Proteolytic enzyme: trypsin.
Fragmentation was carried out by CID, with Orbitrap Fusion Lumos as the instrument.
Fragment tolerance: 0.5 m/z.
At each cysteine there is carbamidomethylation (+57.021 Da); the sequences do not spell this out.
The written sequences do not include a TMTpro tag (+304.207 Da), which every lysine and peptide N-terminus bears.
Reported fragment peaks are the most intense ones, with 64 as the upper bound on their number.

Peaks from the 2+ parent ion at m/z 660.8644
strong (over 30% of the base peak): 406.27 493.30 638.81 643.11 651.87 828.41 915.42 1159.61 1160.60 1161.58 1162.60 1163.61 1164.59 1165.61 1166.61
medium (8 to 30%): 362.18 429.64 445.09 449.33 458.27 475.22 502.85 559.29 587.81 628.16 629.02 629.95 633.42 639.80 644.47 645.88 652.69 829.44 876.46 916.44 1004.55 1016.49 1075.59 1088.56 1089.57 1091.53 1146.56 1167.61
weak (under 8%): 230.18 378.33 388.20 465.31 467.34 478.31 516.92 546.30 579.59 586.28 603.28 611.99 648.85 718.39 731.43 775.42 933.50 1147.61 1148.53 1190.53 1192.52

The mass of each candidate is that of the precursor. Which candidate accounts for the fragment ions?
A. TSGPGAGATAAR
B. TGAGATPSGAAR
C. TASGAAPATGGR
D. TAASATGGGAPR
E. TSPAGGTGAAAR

(E)

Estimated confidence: secure
Peak assignments: y4 at 388.20; y6 at 546.30; y7 at 603.28; y9 at 731.43; y10 at 828.41; y11 at 915.42; y11^2 at 458.27; b1 at 406.27; b2 at 493.30; b5 at 718.39; b6 at 775.42; b7 at 876.46; b8 at 933.50; b9 at 1004.55; b10 at 1075.59; b11 at 1146.56; y7-NH3 at 586.28; y11-H2O^2 at 449.33; b2-H2O at 475.22; a1 at 378.33; a2 at 465.31; a4 at 633.42; prec-H2O^2 at 651.87; y10 isotope at 829.44; y11 isotope at 916.44; b11 isotope at 1147.61